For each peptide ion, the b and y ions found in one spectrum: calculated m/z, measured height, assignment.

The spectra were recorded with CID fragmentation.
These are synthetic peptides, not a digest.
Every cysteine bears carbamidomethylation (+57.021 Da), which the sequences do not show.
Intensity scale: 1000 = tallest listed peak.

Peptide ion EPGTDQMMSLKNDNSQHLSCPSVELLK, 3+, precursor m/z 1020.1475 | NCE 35
373.281, 60 y3
500.199, 20 b5
502.324, 70 y4
573.315, 20 y10 2+
601.392, 30 y5
609.778, 190 b11 2+
628.257, 20 b6
641.845, 260 y11 2+
688.424, 30 y6
705.874, 40 y12 2+
724.313, 50 b13 2+
749.390, 100 y13 2+
759.298, 40 b7
781.335, 20 b14 2+
785.477, 380 y7
806.412, 700 y14 2+
824.851, 50 b15 2+
863.925, 110 y15 2+
888.880, 40 b16 2+
890.338, 150 b8
920.947, 350 y16 2+
945.507, 1000 y8
957.409, 90 b17 2+
977.370, 580 b9
984.994, 290 y17 2+
1032.539, 690 y9
1041.536, 190 y18 2+
1057.468, 20 b19 2+
1085.052, 520 y19 2+
1090.454, 40 b10
1137.483, 110 b20 2+
1145.623, 390 y10
1150.572, 500 y20 2+
1186.009, 30 b21 2+
1216.093, 410 y21 2+
1218.549, 30 b11
1229.525, 10 b22 2+
1279.059, 40 b23 2+
1280.122, 320 y22 2+
1282.682, 200 y11
1332.592, 20 b12
1337.635, 160 y23 2+
1343.581, 80 b24 2+
1388.159, 20 y24 2+
1400.123, 50 b25 2+
1410.741, 20 y12
1416.670, 20 y25 2+
1447.619, 220 b13
1456.665, 110 b26 2+
1497.773, 10 y13
1561.662, 10 b14
1611.816, 30 y14
1776.753, 10 b16

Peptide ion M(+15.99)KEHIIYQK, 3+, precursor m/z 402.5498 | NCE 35
147.113, 82 y1
203.094, 20 b3 2+
271.623, 184 b4 2+
275.171, 61 y2
276.138, 102 b2
328.165, 449 b5 2+
332.705, 265 y5 2+
384.707, 571 b6 2+
438.235, 653 y3
466.239, 286 b7 2+
530.268, 224 b8 2+
542.239, 653 b4
551.319, 1000 y4
655.323, 102 b5
664.403, 143 y5
768.407, 41 b6
931.471, 20 b7

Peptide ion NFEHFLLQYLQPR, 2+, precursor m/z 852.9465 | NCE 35
262.119, 20 b2
272.172, 310 y2
391.161, 50 b3
400.230, 380 y3
513.314, 260 y4
528.220, 210 b4
589.340, 30 y9 2+
596.793, 30 b9 2+
657.870, 650 y10 2+
675.289, 430 b5
676.378, 730 y5
717.364, 30 b11 2+
722.391, 130 y11 2+
788.373, 520 b6
795.925, 60 y12 2+
804.436, 770 y6
901.457, 430 b7
917.520, 860 y7
1029.515, 340 b8
1030.604, 1000 y8
1177.673, 780 y9
1192.579, 230 b9
1305.663, 420 b10
1314.732, 270 y10
1433.721, 540 b11
1443.774, 60 y11

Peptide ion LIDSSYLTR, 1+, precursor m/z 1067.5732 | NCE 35
516.266, 10 b5
552.314, 30 y4
639.346, 10 y5
679.330, 40 b6
726.378, 1000 y6
792.414, 20 b7
841.405, 40 y7
893.461, 10 b8

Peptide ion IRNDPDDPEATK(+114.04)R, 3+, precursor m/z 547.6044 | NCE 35
175.119, 10 y1
295.174, 30 y4 2+
298.661, 30 b5 2+
356.175, 30 b6 2+
408.222, 1000 y6 2+
413.688, 140 b7 2+
417.257, 60 y2
462.215, 60 b8 2+
465.736, 190 y7 2+
499.262, 240 b4
518.305, 190 y3
526.736, 160 b9 2+
562.254, 50 b10 2+
571.775, 370 y9 2+
589.342, 250 y4
612.778, 40 b11 2+
686.310, 30 y11 2+
711.342, 120 b6
718.384, 100 y5
733.847, 30 b12 2+
764.361, 20 y12 2+
815.437, 100 y6
826.369, 530 b7
1052.464, 10 b9

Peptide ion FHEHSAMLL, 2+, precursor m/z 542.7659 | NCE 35
245.186, 70 y2
285.135, 20 b2
355.156, 10 b6 2+
376.226, 10 y3
414.177, 10 b3
420.677, 180 b7 2+
469.232, 20 y8 2+
477.219, 1000 b8 2+
534.296, 60 y5
709.305, 40 b6
800.397, 20 y7
840.346, 180 b7
953.430, 40 b8

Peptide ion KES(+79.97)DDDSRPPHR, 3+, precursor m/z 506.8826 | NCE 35
175.119, 30 y1
258.145, 20 b2
375.212, 1000 y6 2+
409.231, 20 y3
425.143, 10 b3
429.132, 10 b7 2+
432.725, 40 y7 2+
490.239, 90 y8 2+
540.170, 30 b4
547.752, 50 y9 2+
631.252, 30 y10 2+
655.197, 30 b5
672.764, 110 b11 2+
695.773, 10 y11 2+
770.224, 180 b6